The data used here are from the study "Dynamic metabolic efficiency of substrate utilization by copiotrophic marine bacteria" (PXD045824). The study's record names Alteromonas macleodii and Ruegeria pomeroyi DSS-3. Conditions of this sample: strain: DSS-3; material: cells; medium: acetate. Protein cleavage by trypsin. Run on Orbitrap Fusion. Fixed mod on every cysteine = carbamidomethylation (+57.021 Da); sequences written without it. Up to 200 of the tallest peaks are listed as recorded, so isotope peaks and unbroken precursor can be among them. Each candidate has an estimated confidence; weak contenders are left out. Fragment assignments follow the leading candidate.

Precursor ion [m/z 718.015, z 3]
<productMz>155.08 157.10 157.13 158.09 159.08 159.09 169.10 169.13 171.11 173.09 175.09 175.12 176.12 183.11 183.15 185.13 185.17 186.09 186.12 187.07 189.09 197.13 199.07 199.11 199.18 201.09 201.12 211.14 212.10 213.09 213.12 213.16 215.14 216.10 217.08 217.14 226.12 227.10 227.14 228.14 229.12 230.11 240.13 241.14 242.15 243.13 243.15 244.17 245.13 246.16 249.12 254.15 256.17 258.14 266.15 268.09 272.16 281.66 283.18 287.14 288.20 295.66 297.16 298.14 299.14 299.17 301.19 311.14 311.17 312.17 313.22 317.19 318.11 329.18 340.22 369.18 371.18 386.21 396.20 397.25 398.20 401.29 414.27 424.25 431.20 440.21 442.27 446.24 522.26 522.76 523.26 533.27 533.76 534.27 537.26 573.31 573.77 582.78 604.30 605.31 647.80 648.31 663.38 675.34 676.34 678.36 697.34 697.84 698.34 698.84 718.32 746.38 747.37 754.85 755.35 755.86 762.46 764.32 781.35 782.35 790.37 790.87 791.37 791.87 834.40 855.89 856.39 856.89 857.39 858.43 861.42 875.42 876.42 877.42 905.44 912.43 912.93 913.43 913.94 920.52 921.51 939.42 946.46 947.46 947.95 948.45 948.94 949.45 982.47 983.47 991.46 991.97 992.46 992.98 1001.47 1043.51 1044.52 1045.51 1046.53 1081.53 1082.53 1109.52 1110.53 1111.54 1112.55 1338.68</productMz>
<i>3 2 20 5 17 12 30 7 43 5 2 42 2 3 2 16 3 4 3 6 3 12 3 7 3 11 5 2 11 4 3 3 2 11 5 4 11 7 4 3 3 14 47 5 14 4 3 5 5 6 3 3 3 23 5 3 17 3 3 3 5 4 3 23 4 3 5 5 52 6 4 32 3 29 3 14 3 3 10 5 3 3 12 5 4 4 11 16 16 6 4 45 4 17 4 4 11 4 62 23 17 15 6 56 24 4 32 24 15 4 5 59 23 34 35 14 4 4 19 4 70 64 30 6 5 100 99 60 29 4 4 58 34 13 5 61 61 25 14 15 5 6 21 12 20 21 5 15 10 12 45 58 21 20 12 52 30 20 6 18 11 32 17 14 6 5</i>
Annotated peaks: no assignments
Candidate sequences: no peptide assigned
Precursor neutral mass: 2151.023 Da